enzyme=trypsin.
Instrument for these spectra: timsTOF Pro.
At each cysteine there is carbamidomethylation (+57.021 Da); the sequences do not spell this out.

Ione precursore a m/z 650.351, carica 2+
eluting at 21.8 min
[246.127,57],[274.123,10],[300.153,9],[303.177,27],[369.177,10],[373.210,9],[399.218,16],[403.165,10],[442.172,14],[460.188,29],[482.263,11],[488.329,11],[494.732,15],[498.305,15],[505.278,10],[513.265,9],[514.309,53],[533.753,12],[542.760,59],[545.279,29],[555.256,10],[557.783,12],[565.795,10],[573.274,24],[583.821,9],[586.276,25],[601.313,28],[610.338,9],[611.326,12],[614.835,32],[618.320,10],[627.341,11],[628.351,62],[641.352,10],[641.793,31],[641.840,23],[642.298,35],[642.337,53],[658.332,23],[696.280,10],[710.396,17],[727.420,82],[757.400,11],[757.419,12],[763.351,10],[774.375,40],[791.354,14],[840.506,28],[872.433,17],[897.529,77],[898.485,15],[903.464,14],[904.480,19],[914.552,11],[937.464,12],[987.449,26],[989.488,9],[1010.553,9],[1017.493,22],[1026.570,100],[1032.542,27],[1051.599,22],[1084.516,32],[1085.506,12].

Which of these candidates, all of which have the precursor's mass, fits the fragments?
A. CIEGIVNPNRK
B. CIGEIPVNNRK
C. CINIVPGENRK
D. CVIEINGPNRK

Option A.

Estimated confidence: 99%
Fragment matches:
y9: 1026.57
y6: 727.42
y8: 897.53
y5: 628.35
a2: 246.13
y4: 514.31
b4: 460.19
a5: 545.28
y7: 840.51
b5: 573.27
p-NH3++: 641.84
y6-NH3: 710.40
b4-H2O: 442.17
y5-NH3: 611.33
b2: 274.12
b5-H2O: 555.26
y9-NH3++: 505.28
b3: 403.17
int. IEG: 300.15